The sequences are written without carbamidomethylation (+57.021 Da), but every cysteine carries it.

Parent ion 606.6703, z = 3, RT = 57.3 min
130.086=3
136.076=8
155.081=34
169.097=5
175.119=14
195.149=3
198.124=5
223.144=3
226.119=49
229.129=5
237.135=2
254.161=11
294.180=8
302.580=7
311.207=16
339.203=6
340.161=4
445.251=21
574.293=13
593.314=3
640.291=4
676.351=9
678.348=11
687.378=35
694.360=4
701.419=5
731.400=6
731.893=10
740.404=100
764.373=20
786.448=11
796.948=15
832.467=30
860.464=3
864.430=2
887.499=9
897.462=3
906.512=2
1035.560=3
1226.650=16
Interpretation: GPALPRPNQTVLEAQAR
Assignment confidence: high, 99%
Other possibilities: none in contention
Molecular formula: C78H132N26O24 | Monoisotopic mass: 1816.9908 Da | Intensity explained: 82% | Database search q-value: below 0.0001 | Neutral mass: 1816.989 Da
What each peak is:
b2	155.081
int(PA)	169.097
y1	175.119
a3	198.124
b3	226.119
y2-17	229.129
int(PR)	254.161
a4	311.207
b4	339.203
int(PNQ)	340.161
y4	445.251
y5	574.293
int(PRPNQ)	593.314
y6	687.378
int(PRPNQT)	694.360
y13-18^2+	731.400
y13-17^2+	731.893
y13^2+	740.404
y7	786.448
y14^2+	796.948
y15^2+	832.467
y8	887.499
y11	1226.650

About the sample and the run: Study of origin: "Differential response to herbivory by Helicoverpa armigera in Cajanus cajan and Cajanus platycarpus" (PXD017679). The biological material was derived from Cajanus cajan. Experimental condition: material: leaf. The protease here was trypsin. Instrument | Q Exactive HF.